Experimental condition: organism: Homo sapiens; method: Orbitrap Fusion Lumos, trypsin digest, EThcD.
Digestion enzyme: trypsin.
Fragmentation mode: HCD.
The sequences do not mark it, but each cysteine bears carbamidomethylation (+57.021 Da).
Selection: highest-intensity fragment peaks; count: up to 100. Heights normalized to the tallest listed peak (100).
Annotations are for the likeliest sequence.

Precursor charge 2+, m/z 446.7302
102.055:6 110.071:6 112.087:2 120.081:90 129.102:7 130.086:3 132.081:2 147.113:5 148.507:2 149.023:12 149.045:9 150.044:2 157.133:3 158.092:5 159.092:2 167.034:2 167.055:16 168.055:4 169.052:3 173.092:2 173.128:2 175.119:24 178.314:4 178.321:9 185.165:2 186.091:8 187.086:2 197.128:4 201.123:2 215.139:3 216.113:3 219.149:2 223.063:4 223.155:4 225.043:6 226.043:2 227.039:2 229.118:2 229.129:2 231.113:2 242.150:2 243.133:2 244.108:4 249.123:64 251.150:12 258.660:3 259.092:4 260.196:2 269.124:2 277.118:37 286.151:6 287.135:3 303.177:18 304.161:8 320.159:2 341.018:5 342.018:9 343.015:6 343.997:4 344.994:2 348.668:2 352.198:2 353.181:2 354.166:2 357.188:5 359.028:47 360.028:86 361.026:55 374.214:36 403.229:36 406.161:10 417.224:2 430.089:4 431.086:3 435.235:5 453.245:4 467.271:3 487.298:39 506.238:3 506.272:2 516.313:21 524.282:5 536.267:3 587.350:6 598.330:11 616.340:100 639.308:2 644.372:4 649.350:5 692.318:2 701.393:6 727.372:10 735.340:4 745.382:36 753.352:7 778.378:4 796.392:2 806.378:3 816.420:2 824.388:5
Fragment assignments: 175.119 y1 +R, 303.177 y3 +GA, 374.214 y4 +A, 487.298 y5 +L, 616.340 y6 +E, 745.382 y7 +E, 277.118 b2 +FE, 406.161 b3 +E, 158.092 y1-17, 229.129 y2-17, 286.151 y3-17, 357.188 y4-17, 598.330 y6-18, 727.372 y7-18, 249.123 a2, 215.139 int(EL-28), 242.150 int(LAG), 243.133 int(EL), 259.092 int(EE), 102.055 E immonium, 112.087 R-17 immonium, 120.081 F immonium
Top candidate: FEELAGAR (confidence 99%)
Modifications: none | Formula: C39H61N11O13 | Precursor mass error: +0.9 ppm | Share of listed intensity explained: 49% | Order not fixed by the main ion series: G6-A7